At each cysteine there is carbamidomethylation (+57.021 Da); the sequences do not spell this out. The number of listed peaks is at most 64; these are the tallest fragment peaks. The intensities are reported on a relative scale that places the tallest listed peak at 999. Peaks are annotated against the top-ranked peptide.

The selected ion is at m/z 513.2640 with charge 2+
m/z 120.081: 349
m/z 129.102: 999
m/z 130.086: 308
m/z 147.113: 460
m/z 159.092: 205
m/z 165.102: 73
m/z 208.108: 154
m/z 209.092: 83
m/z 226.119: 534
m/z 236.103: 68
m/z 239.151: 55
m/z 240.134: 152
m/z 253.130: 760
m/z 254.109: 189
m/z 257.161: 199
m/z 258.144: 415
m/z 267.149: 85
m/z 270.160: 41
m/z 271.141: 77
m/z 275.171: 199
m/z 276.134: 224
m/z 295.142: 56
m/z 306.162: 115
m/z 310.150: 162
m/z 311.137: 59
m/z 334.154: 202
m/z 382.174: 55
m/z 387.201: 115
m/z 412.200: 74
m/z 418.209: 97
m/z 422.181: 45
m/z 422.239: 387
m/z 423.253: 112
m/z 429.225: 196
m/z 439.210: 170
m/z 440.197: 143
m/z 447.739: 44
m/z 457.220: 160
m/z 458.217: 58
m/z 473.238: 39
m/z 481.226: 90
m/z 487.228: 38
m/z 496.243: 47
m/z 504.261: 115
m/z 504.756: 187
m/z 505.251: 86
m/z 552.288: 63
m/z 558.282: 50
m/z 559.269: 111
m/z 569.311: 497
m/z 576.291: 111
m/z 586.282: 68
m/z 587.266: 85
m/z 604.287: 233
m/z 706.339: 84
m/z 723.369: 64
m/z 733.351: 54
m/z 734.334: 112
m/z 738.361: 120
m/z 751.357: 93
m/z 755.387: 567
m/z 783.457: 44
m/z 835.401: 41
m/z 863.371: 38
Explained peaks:
147.11  y1 +K
275.17  y2 +Q
422.24  y3 +F
569.31  y4 +F
755.39  y5 +W
271.14  b2 +(fo)-NK
457.22  b3 +W
604.29  b4 +F
751.36  b5 +F
129.10  y1-H2O
130.09  y1-NH3
257.16  y2-H2O
258.14  y2-NH3
552.29  y4-NH3
738.36  y5-NH3
253.13  b2-H2O
439.21  b3-H2O
440.20  b3-NH3
586.28  b4-H2O
587.27  b4-NH3
733.35  b5-H2O
734.33  b5-NH3
429.23  a3
576.29  a4
504.26  p-H2O++
504.76  p-NH3++
267.15  FF-CO internal
276.13  FQ internal
295.14  FF internal
306.16  WF-CO internal
334.15  WF internal
481.23  WFF internal
120.08  F immonium
159.09  W immonium
Suggested sequence: (fo)-NKWFFQK
Certainty: 90%
Formula: C51H68N12O11
Calculated monoisotopic mass: 1024.5131 Da
Mass error: +0.4 ppm
Cleavages seen: 5 of 6
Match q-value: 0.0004
From protein: Large ribosomal subunit protein eL27 (Rpl27, P61358)
Protein positions: 127-133
Residues whose order the peaks leave open: N1-K2

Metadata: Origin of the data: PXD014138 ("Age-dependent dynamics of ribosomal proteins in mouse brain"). Species sampled: Mus musculus. Protease for the digest: trypsin. Acquisition was done on Orbitrap Fusion.